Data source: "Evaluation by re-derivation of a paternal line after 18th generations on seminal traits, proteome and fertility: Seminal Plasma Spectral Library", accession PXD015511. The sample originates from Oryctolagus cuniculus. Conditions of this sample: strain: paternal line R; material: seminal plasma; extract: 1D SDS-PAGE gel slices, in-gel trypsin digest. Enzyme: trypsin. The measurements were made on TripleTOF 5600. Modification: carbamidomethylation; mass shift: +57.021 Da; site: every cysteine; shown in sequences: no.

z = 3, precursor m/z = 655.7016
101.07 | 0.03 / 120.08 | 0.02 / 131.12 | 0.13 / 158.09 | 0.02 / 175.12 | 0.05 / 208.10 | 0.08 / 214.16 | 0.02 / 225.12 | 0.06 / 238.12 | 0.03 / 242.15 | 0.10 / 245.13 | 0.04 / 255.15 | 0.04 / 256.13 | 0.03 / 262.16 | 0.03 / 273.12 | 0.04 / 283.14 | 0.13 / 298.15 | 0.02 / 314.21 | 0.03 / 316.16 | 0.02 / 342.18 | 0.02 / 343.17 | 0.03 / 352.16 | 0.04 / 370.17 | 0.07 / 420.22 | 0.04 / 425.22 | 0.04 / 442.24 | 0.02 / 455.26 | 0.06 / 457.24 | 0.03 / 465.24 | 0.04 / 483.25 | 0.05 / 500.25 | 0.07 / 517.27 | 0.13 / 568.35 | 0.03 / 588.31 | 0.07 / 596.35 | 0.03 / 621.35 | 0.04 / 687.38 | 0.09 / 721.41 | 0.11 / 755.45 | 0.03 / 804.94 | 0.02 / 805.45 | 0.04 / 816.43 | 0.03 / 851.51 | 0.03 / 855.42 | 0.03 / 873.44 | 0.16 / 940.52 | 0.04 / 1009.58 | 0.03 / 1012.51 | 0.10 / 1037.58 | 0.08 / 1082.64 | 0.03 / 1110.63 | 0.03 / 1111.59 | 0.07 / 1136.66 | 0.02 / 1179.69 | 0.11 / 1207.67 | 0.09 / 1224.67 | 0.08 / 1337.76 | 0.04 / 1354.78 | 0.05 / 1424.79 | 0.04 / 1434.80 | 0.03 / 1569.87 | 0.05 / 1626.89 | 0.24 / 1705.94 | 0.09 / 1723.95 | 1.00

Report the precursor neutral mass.
The calculation (m/z − 1.00728) × 3 returns 1964.083 Da.

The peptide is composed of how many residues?
A total of 19 residues.

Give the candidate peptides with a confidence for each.
LQPGQSLLVRGEVAPSASR
Match confidence: 99%

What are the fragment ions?
immonium Q at 101.07 | y1-NH3 at 158.09 | y1 at 175.12 | a2 at 214.16 | b2-NH3 at 225.12 | b2 at 242.15 | y2-NH3 at 245.13 | y2 at 262.16 | internal-GQS at 273.12 | internal-QPG at 283.14 | internal-SLL at 314.21 | y3-NH3 at 316.16 | internal-PGQS at 370.17 | y4 at 420.22 | internal-VRGE at 442.24 | y5-NH3 at 500.25 | y5 at 517.27 | y6 at 588.31 | y12(2+) at 621.35 | y7 at 687.38 | y14(2+) at 721.41 | y16-H2O(2+) at 804.94 | y16-NH3(2+) at 805.45 | y8 at 816.43 | y9-H2O at 855.42 | y9 at 873.44 | y10-NH3 at 1012.51 | y11-NH3 at 1111.59 | y12-NH3 at 1224.67 | y13-NH3 at 1337.76 | y13 at 1354.78 | y14-NH3 at 1424.79 | y15 at 1569.87 | y16 at 1626.89 | y17-H2O at 1705.94 | y17 at 1723.95

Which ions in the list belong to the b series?
b2.

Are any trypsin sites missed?
The peptide has 1, after R10.

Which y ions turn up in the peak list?
y1, y2, y4, y5, y6, y7, y8, y9, y12, y13, y14, y15, y16 and y17.